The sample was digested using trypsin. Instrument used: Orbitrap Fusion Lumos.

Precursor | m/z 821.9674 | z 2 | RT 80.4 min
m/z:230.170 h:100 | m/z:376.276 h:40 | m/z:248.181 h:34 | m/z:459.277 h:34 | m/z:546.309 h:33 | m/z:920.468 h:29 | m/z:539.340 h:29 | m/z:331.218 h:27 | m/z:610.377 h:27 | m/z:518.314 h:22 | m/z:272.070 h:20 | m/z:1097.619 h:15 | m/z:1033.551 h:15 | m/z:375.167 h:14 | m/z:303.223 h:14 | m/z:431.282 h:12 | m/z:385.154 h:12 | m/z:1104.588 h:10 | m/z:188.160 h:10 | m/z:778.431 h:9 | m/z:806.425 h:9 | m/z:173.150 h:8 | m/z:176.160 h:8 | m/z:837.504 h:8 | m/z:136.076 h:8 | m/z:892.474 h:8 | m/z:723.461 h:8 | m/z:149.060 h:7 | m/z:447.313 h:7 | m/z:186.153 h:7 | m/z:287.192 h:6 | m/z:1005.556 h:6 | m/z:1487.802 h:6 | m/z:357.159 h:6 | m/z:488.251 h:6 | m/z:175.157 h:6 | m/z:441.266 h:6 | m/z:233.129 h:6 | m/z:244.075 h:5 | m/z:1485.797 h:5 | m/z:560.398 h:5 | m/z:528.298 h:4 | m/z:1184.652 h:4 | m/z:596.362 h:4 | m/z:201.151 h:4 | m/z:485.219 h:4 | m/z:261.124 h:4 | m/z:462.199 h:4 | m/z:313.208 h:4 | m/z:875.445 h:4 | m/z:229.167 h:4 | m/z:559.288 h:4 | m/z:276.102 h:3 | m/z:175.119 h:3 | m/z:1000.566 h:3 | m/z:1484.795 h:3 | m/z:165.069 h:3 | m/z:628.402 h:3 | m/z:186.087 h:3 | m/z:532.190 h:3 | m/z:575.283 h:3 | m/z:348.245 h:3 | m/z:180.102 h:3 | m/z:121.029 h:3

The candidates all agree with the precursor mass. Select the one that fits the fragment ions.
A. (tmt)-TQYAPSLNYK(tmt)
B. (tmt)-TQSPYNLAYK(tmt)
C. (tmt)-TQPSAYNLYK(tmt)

Candidate B. The matched b and y ions number 6 for A, 15 for B and 7 for C.

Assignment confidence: very strong, 99%
Fragment matches: 376.276 -> y1+, 539.340 -> y2+, 610.377 -> y3+, 723.461 -> y4+, 837.504 -> y5+, 1000.566 -> y6+, 1097.619 -> y7+, 1184.652 -> y8+, 331.218 -> b1+, 459.277 -> b2+, 546.309 -> b3+, 806.425 -> b5+, 920.468 -> b6+, 1033.551 -> b7+, 1104.588 -> b8+, 441.266 -> b2-H2O+, 528.298 -> b3-H2O+, 303.223 -> a1+, 431.282 -> a2+, 518.314 -> a3+, 778.431 -> a5+, 892.474 -> a6+, 1005.556 -> a7+, 233.129 -> internal PY-CO, 261.124 -> internal PY, 375.167 -> internal PYN, 462.199 -> internal SPYN, 488.251 -> internal PYNL, 559.288 -> internal PYNLA, 136.076 -> imm. Y, 230.170 -> tag ion